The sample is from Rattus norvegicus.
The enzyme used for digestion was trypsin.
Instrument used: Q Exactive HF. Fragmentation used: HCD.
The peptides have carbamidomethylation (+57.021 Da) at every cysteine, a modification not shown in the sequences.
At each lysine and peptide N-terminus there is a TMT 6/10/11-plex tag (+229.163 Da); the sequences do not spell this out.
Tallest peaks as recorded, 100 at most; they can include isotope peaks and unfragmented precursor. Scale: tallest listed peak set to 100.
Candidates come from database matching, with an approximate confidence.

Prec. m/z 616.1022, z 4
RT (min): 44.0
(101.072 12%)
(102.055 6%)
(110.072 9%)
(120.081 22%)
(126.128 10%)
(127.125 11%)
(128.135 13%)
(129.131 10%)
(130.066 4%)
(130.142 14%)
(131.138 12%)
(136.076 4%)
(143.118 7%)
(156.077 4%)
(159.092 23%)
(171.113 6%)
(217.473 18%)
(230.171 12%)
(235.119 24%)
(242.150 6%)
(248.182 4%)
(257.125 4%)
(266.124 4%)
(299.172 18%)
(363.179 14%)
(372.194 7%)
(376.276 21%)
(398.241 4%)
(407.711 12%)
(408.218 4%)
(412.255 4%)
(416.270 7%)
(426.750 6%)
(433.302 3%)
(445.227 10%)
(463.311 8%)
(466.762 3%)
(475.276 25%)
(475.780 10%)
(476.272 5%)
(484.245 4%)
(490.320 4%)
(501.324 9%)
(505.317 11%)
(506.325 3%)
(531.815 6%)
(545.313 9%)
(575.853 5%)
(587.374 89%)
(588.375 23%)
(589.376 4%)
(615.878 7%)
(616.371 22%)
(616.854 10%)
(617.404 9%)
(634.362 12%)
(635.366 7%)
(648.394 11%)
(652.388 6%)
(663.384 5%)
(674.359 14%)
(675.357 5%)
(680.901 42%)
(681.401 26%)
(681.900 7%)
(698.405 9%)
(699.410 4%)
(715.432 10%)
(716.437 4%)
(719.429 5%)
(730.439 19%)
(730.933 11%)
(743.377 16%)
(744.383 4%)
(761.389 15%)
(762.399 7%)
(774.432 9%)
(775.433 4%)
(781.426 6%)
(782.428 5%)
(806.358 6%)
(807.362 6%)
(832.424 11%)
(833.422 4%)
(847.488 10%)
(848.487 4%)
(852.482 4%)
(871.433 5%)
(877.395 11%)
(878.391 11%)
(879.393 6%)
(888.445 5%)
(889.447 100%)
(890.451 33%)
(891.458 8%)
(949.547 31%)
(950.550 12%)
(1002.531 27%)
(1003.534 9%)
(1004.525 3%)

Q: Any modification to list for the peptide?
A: Nope.

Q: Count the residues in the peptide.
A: 20 residues.

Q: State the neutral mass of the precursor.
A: Neutral mass: 2460.380 Da; formula: (m/z − 1.00728) × 4.

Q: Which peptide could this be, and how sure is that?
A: SVEESAGLVGLQLPHQPGGK (99%)

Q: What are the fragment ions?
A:
mz,ion
101.072,immonium Q
102.055,immonium E
110.072,immonium H
126.128,reporter
127.125,reporter
128.135,reporter
129.131,reporter
130.142,reporter
131.138,reporter
143.118,internal GL-CO
171.113,internal GL
230.171,cleaved tag
235.119,internal PH
242.150,internal LQ
266.124,internal HQ
299.172,internal GLQ
363.179,internal PHQ
376.276,y1
398.241,internal VGLQ
412.255,internal GLQL
416.270,b2
426.750,y6²⁺
433.302,y2
466.762,y7-NH3²⁺
475.276,y7²⁺
475.780,y7²⁺ iso1
490.320,y3
531.815,y8²⁺
545.313,b3
587.374,y4
588.375,y4 iso1
589.376,y4 iso2
652.388,y10²⁺
674.359,b4
675.357,b4 iso1
680.901,y11²⁺
681.401,y11²⁺ iso1
681.900,y11²⁺ iso2
698.405,y5-NH3
699.410,y5-NH3 iso1
715.432,y5
716.437,y5 iso1
730.439,y12²⁺
743.377,b5-H2O
744.383,b5-H2O iso1
761.389,b5
762.399,b5 iso1
832.424,b6
833.422,b6 iso1
852.482,y6
871.433,b7-H2O
889.447,b7
890.451,b7 iso1
891.458,b7 iso2
949.547,y7
950.550,y7 iso1
1002.531,b8
1003.534,b8 iso1